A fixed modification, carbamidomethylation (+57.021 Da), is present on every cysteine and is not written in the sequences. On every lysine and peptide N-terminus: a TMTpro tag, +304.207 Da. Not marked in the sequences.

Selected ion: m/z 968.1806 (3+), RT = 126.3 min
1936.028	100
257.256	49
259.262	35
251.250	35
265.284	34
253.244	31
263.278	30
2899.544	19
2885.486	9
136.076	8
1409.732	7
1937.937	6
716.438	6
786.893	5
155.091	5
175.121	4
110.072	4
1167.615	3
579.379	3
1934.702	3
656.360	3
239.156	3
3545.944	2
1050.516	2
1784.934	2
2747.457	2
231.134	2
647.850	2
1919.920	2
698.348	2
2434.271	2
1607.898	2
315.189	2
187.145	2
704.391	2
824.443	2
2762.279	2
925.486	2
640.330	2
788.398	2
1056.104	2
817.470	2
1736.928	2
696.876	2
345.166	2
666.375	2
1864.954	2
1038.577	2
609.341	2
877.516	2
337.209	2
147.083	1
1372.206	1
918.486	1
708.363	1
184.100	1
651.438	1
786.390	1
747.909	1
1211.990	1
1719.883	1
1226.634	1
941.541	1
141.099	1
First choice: YSTPATLEQNYIVCELHQK
Est. probability: 90%
Not ruled out: none close
PTMs: only the fixed ones
Chemical formula: C117[13C]14H206N28[15N]4O39S
Theoretical neutral mass: 2901.5192 Da
Bond coverage: 11 of 18
Protein: ATP-dependent RNA helicase (Ddx10, G3HFP5)
Protein's organism: Cricetulus griseus
Assignments: {"immonium H": 110.072, "immonium Y": 136.076, "y2": 579.379, "y7^2": 609.341, "b3": 656.360, "y3": 716.438, "b5": 824.443, "b6": 925.486, "y5-17": 941.541, "b7": 1038.577, "b8": 1167.615, "b18^2": 1226.634, "b10": 1409.732, "b13": 1784.934, "y12": 1864.954}

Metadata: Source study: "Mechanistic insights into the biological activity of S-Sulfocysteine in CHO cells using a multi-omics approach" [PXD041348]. In terms of species, the sample is from Cricetulus griseus. The sample: run type: fraction series; strain: CHO-K1 GS; material: cells; extract: tryptic peptides, high pH reversed-phase fraction; fraction: fraction 3. Proteolysis: trypsin. MS instrument: timsTOF Pro.